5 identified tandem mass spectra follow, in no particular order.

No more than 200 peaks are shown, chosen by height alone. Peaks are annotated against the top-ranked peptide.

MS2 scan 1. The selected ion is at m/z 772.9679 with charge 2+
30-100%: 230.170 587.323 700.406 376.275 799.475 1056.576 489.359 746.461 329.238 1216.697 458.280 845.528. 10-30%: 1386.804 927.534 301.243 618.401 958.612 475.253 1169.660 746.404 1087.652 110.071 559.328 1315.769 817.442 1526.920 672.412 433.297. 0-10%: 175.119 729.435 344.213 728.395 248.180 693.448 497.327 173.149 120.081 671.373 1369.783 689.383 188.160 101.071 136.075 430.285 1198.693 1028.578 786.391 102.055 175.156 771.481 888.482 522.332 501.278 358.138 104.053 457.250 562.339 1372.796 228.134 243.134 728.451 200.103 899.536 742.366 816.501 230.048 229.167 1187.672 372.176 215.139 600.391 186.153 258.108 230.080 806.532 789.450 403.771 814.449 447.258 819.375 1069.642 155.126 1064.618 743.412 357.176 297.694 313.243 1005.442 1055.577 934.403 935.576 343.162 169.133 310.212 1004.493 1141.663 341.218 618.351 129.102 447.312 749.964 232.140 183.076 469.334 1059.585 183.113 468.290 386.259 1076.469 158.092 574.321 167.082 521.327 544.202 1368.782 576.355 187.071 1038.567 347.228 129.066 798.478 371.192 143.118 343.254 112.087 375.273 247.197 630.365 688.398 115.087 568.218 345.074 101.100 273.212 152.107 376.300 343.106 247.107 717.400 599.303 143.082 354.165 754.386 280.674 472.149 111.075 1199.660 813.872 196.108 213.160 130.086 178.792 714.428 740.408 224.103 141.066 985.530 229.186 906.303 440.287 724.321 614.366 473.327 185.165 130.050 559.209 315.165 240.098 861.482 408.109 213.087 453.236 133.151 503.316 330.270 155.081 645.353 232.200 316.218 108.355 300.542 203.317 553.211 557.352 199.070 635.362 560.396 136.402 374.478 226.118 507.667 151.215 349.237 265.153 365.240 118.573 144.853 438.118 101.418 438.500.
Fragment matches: 376.28 is y1, 489.36 is y2, 618.40 is y3, 746.46 is y4, 845.53 is y5, 958.61 is y6, 1087.65 is y7, 1216.70 is y8, 329.24 is b1, 458.28 is b2, 587.32 is b3, 700.41 is b4, 799.48 is b5, 927.53 is b6, 1056.58 is b7, 1169.66 is b8, 600.39 is y3-H2O, 728.45 is y4-H2O, 729.44 is y4-NH3, 1069.64 is y7-H2O, 1198.69 is y8-H2O, 1199.66 is y8-NH3, 1038.57 is b7-H2O, 301.24 is a1, 430.29 is a2, 559.33 is a3, 672.41 is a4, 771.48 is a5, 899.54 is a6, 1028.58 is a7, 1141.66 is a8, 185.17 is LV-CO internal, 213.16 is LV internal, 215.14 is EL-CO internal, 228.13 is VQ internal, 240.10 is QE-H2O internal, 243.13 is EL internal, 258.11 is QE internal, 341.22 is LVQ internal, 354.17 is EEL-H2O internal, 357.18 is VQE internal, 371.19 is QEL internal, 372.18 is EEL internal, 101.07 is Imm-Q, 102.06 is Imm-E, 230.17 is cleaved tag
Call: [TMT6plex]-VEELVQELK[TMT6plex]
P(correct): 0.99
Modified residues: a TMT 6/10/11-plex tag on the N-terminus and a TMT 6/10/11-plex tag on K9 | Elemental formula: C64[13C]8H123N13[15N]2O21 | Theoretical neutral mass: 1543.9227 Da | Intensity explained: 63% | Residues the ladder does not order: none

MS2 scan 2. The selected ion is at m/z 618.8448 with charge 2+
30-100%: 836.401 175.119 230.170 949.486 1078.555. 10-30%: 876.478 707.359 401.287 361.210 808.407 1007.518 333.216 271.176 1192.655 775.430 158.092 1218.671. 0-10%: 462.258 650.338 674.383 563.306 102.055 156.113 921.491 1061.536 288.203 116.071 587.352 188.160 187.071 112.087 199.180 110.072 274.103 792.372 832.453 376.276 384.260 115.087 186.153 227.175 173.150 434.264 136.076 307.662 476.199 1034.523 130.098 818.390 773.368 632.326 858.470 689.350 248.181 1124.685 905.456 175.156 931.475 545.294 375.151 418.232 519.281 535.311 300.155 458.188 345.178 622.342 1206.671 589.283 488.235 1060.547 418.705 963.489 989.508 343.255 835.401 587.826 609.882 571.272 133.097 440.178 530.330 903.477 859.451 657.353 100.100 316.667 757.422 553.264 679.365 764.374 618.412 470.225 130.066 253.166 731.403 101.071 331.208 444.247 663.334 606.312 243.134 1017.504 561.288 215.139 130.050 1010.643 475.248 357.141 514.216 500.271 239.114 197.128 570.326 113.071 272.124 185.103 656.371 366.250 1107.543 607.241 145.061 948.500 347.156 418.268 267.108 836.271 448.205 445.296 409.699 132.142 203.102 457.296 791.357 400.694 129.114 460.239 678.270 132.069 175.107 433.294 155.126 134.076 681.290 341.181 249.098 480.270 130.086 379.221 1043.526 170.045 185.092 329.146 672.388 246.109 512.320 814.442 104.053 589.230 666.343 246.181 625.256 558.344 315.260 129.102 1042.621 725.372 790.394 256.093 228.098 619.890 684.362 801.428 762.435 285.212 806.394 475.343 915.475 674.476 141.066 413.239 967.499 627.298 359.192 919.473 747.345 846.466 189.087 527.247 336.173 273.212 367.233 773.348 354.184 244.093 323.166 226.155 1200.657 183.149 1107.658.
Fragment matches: 175.12 is y1, 288.20 is y2, 401.29 is y3, 530.33 is y4, 587.35 is y5, 674.38 is y6, 775.43 is y7, 876.48 is y8, 361.21 is b1, 462.26 is b2, 563.31 is b3, 650.34 is b4, 707.36 is b5, 836.40 is b6, 949.49 is b7, 158.09 is y1-NH3, 271.18 is y2-NH3, 384.26 is y3-NH3, 512.32 is y4-H2O, 570.33 is y5-NH3, 656.37 is y6-H2O, 657.35 is y6-NH3, 757.42 is y7-H2O, 858.47 is y8-H2O, 859.45 is y8-NH3, 444.25 is b2-H2O, 545.29 is b3-H2O, 632.33 is b4-H2O, 689.35 is b5-H2O, 818.39 is b6-H2O, 931.48 is b7-H2O, 333.22 is a1, 434.26 is a2, 535.31 is a3, 622.34 is a4, 679.37 is a5, 808.41 is a6, 921.49 is a7, 145.06 is SG internal, 175.11 is TT-CO internal, 185.09 is TT-H2O internal, 187.07 is GE internal, 189.09 is TS internal, 199.18 is II-CO internal, 203.10 is TT internal, 215.14 is EI-CO internal, 227.18 is II internal, 228.10 is TSG-H2O internal, 243.13 is EI internal, 246.11 is TSG internal, 256.09 is SGE-H2O internal, 274.10 is SGE internal, 300.16 is GEI internal, 347.16 is TTSG internal, 375.15 is TSGE internal, 413.24 is GEII internal, 102.06 is Imm-E, 104.05 is Imm-M, 112.09 is Imm-R-NH3, 129.11 is Imm-R, 230.17 is cleaved tag
Call: [TMT6plex]-MTTSGEIIR
P(correct): 0.99
Modified residues: a TMT 6/10/11-plex tag on the N-terminus | Elemental formula: C49[13C]4H94N13[15N]O17S | Theoretical neutral mass: 1235.6747 Da | Intensity explained: 71% | Residues the ladder does not order: none

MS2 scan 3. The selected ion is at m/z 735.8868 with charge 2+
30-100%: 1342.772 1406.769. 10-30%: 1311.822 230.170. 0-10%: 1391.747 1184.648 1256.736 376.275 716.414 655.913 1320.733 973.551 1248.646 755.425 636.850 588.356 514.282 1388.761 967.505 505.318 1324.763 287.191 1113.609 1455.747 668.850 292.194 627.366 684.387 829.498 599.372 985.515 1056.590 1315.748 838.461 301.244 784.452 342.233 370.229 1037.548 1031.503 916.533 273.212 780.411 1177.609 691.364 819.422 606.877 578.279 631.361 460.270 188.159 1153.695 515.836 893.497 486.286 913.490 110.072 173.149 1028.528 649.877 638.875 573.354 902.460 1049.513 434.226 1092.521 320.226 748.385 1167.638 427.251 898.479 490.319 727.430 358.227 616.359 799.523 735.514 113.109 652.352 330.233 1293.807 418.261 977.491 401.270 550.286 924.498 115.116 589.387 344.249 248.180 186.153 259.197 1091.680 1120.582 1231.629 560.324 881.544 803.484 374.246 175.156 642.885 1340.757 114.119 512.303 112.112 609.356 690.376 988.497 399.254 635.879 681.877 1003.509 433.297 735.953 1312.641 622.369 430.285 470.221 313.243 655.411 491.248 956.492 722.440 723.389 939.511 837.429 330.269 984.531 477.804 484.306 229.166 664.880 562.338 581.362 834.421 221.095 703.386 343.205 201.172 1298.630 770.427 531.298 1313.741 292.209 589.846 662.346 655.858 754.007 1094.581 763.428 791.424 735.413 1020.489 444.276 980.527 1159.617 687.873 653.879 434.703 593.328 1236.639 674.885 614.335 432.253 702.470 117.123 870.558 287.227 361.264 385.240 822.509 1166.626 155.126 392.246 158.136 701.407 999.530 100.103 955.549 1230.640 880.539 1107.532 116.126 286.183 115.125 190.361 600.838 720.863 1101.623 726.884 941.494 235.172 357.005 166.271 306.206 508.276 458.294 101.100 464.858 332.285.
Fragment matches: 376.28 is y1, 505.32 is y2, 652.35 is y3, 723.39 is y4, 780.41 is y5, 893.50 is y6, 980.53 is y7, 1037.55 is y8, 287.19 is b1, 434.23 is b2, 491.25 is b3, 578.28 is b4, 691.36 is b5, 748.39 is b6, 819.42 is b7, 588.36 is y3-CH4SO, 716.41 is y5-CH4SO, 829.50 is y6-CH4SO, 916.53 is y7-CH4SO, 973.55 is y8-CH4SO, 1120.58 is y9-CH4SO, 370.23 is b2-CH4SO, 427.25 is b3-CH4SO, 514.28 is b4-CH4SO, 627.37 is b5-CH4SO, 684.39 is b6-CH4SO, 755.43 is b7-CH4SO, 902.46 is b8-CH4SO, 1031.50 is b9-CH4SO, 259.20 is a1, 550.29 is a4, 791.42 is a7, 726.88 is precursor-H2O^2, 230.17 is cleaved tag
Call: [TMT6plex]-GM[Oxidation]GSLGAM[Oxidation]EK[TMT6plex]
P(correct): 0.90
Modified residues: a TMT 6/10/11-plex tag on the N-terminus, oxidation on M2, oxidation on M8 and a TMT 6/10/11-plex tag on K10 | Elemental formula: C55[13C]8H109N13[15N]2O20S2 | Theoretical neutral mass: 1469.7624 Da | Intensity explained: 17% | Residues the ladder does not order: none

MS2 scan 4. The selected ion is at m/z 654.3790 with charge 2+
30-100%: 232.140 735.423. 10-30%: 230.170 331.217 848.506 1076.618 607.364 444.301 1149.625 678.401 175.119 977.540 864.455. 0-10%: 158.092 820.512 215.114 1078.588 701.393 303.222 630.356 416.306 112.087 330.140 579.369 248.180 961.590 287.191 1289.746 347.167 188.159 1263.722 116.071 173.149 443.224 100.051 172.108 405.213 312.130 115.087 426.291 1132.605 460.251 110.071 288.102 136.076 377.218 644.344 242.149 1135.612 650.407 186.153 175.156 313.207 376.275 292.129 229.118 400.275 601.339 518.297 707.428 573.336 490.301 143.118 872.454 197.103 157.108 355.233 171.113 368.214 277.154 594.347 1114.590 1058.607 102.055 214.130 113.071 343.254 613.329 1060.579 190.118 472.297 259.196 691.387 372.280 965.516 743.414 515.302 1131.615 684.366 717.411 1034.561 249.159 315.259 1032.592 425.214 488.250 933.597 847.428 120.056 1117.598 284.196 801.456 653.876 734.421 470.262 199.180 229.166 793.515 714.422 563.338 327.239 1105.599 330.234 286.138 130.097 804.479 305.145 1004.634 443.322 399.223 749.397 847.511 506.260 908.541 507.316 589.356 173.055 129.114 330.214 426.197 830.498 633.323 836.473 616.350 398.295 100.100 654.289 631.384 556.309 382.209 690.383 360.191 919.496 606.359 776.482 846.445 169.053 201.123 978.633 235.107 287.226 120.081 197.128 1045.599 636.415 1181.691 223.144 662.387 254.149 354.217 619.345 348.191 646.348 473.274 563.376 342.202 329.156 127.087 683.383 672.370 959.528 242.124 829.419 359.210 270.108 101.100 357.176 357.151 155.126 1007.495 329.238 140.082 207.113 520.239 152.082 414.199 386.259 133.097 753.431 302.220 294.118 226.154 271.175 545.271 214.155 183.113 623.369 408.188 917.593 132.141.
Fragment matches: 175.12 is y1, 232.14 is y2, 347.17 is y3, 460.25 is y4, 573.34 is y5, 630.36 is y6, 701.39 is y7, 864.46 is y8, 977.54 is y9, 331.22 is b1, 444.30 is b2, 607.36 is b3, 678.40 is b4, 735.42 is b5, 848.51 is b6, 961.59 is b7, 1076.62 is b8, 157.11 is y1-H2O, 158.09 is y1-NH3, 214.13 is y2-H2O, 215.11 is y2-NH3, 329.16 is y3-H2O, 330.14 is y3-NH3, 443.22 is y4-NH3, 556.31 is y5-NH3, 613.33 is y6-NH3, 683.38 is y7-H2O, 684.37 is y7-NH3, 846.45 is y8-H2O, 847.43 is y8-NH3, 959.53 is y9-H2O, 426.29 is b2-H2O, 589.36 is b3-H2O, 717.41 is b5-H2O, 830.50 is b6-H2O, 1058.61 is b8-H2O, 303.22 is a1, 416.31 is a2, 579.37 is a3, 650.41 is a4, 707.43 is a5, 820.51 is a6, 933.60 is a7, 143.12 is GI-CO internal, 171.11 is GI internal, 173.06 is DG internal, 201.12 is ID-CO internal, 207.11 is YA-CO internal, 229.12 is ID internal, 235.11 is YA internal, 242.15 is AGI internal, 249.16 is LY-CO internal, 277.15 is LY internal, 284.20 is GII internal, 286.14 is IDG internal, 292.13 is YAG internal, 342.20 is IID internal, 348.19 is LYA internal, 355.23 is AGII internal, 399.22 is GIID internal, 405.21 is LYAG internal, 112.09 is Imm-R-NH3, 129.11 is Imm-R, 136.08 is Imm-Y, 230.17 is cleaved tag
Call: [TMT6plex]-TLYAGIIDGR
P(correct): 0.99
Modified residues: a TMT 6/10/11-plex tag on the N-terminus | Elemental formula: C56[13C]4H99N14[15N]O17 | Theoretical neutral mass: 1306.7448 Da | Intensity explained: 76% | Residues the ladder does not order: none

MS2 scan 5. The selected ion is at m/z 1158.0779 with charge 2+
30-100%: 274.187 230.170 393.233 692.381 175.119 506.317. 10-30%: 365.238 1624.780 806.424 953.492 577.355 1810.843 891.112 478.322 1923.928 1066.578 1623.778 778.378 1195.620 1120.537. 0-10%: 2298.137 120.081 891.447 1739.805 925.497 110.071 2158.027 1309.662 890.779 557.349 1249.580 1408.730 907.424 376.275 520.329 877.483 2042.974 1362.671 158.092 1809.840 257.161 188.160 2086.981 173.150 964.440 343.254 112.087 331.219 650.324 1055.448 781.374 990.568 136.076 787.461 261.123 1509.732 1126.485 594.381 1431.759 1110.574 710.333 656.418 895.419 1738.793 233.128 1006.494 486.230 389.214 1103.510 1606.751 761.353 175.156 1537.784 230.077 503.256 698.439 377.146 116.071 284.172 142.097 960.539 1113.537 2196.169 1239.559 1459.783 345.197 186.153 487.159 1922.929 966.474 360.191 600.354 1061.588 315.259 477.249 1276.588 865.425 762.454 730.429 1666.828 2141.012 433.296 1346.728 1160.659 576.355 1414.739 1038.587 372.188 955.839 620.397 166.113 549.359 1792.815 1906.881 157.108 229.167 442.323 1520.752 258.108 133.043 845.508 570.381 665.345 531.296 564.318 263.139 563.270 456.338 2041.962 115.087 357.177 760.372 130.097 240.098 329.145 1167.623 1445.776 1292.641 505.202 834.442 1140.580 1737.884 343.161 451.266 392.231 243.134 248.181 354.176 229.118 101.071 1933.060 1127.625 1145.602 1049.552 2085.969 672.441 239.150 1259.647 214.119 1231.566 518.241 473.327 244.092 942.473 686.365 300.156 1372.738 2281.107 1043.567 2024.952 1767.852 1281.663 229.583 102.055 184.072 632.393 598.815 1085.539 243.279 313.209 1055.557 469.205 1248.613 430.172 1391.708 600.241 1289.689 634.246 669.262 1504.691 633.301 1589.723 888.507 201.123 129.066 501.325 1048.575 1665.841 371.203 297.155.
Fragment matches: 175.12 is y1, 274.19 is y2, 389.21 is y3, 503.26 is y4, 650.32 is y5, 778.38 is y6, 907.42 is y7, 1006.49 is y8, 1120.54 is y9, 1249.58 is y10, 1362.67 is y11, 1509.73 is y12, 1623.78 is y13, 1738.79 is y14, 1809.84 is y15, 1922.93 is y16, 393.23 is b1, 506.32 is b2, 577.36 is b3, 692.38 is b4, 806.42 is b5, 953.49 is b6, 1066.58 is b7, 1195.62 is b8, 1309.66 is b9, 1408.73 is b10, 1537.78 is b11, 1665.84 is b12, 2041.96 is b15, 157.11 is y1-H2O, 158.09 is y1-NH3, 257.16 is y2-NH3, 371.20 is y3-H2O, 372.19 is y3-NH3, 486.23 is y4-NH3, 633.30 is y5-NH3, 760.37 is y6-H2O, 761.35 is y6-NH3, 1103.51 is y9-NH3, 1231.57 is y10-H2O, 1606.75 is y13-NH3, 1792.82 is y15-NH3, 1048.58 is b7-H2O, 1049.55 is b7-NH3, 1292.64 is b9-NH3, 1391.71 is b10-NH3, 1520.75 is b11-NH3, 2024.95 is b15-NH3, 365.24 is a1, 478.32 is a2, 549.36 is a3, 925.50 is a6, 1038.59 is a7, 1167.62 is a8, 1281.66 is a9, 201.12 is VE-CO internal, 214.12 is NV internal, 229.12 is VE internal, 230.08 is DN internal, 240.10 is EQ-H2O internal, 243.13 is LE internal, 244.09 is EN internal, 258.11 is EQ internal, 300.16 is IAD internal, 329.15 is NDV internal, 343.16 is ENV internal, 357.18 is LEN internal, 377.15 is DNF internal, 505.20 is QFND internal, 101.07 is Imm-Q, 102.06 is Imm-E, 112.09 is Imm-R-NH3, 120.08 is Imm-F, 136.08 is Imm-Y, 230.17 is cleaved tag
Call: [TMT6plex]-YIADNFLENVEQFNDVR
P(correct): 0.99
Modified residues: a TMT 6/10/11-plex tag on the N-terminus | Elemental formula: C101[13C]4H156N25[15N]O33 | Theoretical neutral mass: 2314.1433 Da | Intensity explained: 64% | Residues the ladder does not order: none

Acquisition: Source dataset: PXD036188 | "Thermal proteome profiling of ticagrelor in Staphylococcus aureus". Sample from Staphylococcus aureus. The digesting enzyme was trypsin. Spectra were acquired on Q Exactive.